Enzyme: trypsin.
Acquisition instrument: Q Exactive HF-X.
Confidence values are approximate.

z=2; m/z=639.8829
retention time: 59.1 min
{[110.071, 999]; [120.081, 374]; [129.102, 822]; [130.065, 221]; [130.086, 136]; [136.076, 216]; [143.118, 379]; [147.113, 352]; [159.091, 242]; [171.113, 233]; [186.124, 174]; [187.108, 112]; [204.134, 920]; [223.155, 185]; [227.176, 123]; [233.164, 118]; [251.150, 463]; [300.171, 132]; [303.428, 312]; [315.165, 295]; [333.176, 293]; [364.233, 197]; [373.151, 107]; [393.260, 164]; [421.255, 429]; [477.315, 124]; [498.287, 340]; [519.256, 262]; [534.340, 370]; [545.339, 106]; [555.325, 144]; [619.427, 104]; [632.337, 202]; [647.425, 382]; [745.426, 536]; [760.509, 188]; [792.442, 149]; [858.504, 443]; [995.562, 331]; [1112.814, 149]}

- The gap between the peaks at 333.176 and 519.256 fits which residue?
  Here the gap is 186.080, a match for tryptophan (W) with its residue mass of 186.079.

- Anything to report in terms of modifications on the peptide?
  No, there is none to report.

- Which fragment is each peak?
  147.11: y1
204.13: y2
333.18: y3
519.26: y4
632.34: y5
745.43: y6
858.50: y7
995.56: y8
498.29: y8(2+)
171.11: b2
421.26: b4
534.34: b5
647.43: b6
760.51: b7
129.10: y1-H2O
130.09: y1-NH3
186.12: y2-H2O
187.11: y2-NH3
315.17: y3-H2O
143.12: a2
393.26: a4
619.43: a6
223.16: internal LH-CO
227.18: internal LL
251.15: internal LH
300.17: internal LW
364.23: internal LLH
373.15: internal WEG
477.32: internal LLHL
110.07: imm. H
159.09: imm. W

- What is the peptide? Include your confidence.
    GLLHLLLWEGK: 99%

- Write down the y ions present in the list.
  y1, y2, y3, y4, y5, y6, y7 and y8.

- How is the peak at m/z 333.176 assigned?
  The ion y3 accounts for m/z 333.176: the last 3 residues (EGK), charge 1+.

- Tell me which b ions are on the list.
  b2, b4, b5, b6 and b7.